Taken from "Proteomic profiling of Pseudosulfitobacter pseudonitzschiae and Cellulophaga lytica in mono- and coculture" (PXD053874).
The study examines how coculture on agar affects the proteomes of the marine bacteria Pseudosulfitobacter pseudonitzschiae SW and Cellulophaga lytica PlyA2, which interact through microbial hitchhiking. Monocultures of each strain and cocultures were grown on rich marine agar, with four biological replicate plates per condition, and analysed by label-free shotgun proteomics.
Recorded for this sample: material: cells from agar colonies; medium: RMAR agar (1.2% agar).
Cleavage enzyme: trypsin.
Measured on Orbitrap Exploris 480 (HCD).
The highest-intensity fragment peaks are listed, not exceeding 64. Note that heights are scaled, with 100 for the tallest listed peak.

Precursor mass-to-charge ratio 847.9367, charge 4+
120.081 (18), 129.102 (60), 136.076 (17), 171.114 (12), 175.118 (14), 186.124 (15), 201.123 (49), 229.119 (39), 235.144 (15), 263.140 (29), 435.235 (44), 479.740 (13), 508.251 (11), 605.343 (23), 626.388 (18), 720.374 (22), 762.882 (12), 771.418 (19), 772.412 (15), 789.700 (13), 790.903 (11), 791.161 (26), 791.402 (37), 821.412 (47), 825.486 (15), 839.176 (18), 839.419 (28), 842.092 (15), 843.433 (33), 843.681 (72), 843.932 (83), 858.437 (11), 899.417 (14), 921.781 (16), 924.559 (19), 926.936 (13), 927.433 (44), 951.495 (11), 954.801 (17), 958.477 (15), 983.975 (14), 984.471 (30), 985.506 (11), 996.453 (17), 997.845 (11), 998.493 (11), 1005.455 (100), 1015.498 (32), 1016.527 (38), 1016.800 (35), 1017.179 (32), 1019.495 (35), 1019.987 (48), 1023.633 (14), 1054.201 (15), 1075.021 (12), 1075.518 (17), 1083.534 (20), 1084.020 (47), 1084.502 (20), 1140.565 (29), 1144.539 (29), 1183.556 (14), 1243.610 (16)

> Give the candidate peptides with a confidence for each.
1. EVLGKVAQVVNNKPDFEFMVEGHTDAVPYR | confident

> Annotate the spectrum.
| m/z | ion |
|---|---|
| 1005.46 | y17++ |
| 843.93 | precursor-NH3++++ iso1 |
| 843.68 | precursor-NH3++++ |
| 201.12 | a2 |
| 821.41 | y7 |
| 435.24 | y3 |
| 229.12 | b2 |
| 843.43 | precursor-H2O++++ |
| 1015.50 | y9 |
| 1144.54 | y10 |
| 605.34 | y5 |
| 720.37 | y6 |
| 924.56 | b9 |
| 120.08 | Imm-F |
| 626.39 | b6 |
| 136.08 | Imm-Y |
| 954.80 | y25+++ |
| 996.45 | y17-H2O++ |
| 921.78 | y24+++ |
| 1243.61 | y11 |
| 186.12 | internal-GK |
| 825.49 | b8 |
| 958.48 | y8 |
| 1054.20 | y28+++ |
| 899.42 | y15++ |
| 175.12 | y1 |
| 1183.56 | y20++ |
| 1023.63 | b10 |
| 479.74 | y8++ |
| 171.11 | internal-LG |
| 985.51 | b27+++ |
| 508.25 | y9++ |
| 790.90 | y28++++ |